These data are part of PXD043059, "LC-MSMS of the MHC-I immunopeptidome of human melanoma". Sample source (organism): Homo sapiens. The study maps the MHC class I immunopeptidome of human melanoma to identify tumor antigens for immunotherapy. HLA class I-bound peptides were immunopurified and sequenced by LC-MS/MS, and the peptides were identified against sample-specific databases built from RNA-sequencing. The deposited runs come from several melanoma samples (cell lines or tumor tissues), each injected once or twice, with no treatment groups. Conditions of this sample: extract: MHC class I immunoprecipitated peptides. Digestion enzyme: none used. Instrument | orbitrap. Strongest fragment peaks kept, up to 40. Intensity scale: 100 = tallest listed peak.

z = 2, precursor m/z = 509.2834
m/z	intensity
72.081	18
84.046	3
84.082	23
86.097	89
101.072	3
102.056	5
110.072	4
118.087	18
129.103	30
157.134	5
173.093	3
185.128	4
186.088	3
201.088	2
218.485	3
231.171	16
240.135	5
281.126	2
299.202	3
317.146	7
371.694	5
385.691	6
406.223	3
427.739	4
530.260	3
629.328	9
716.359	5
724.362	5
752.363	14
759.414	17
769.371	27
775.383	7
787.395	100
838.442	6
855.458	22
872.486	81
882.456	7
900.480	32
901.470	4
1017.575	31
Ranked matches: {"KEKNESAIV": "99%"}
Mods: none; Elemental formula: C43H76N12O16; Matched intensity: 66%; Source protein: Serine/threonine-protein phosphatase 6 regulatory subunit 3 (PPP6R3, Q5H9R7); Taxon: Homo sapiens; Precursor neutral mass: 1016.552 Da
Peak labels: 72.081 Imm-V, 84.046 Imm-E-H2O, 84.082 Imm-K-NH3, 86.097 Imm-L/I, 102.056 Imm-E, 118.087 y1, 157.134 int(AI-CO), 185.128 int(AI), 231.171 y2, 240.135 b2-H2O, 385.691 b7-NH3 2+, 629.328 b5, 716.359 b6, 787.395 b7, 872.486 a8, 900.480 b8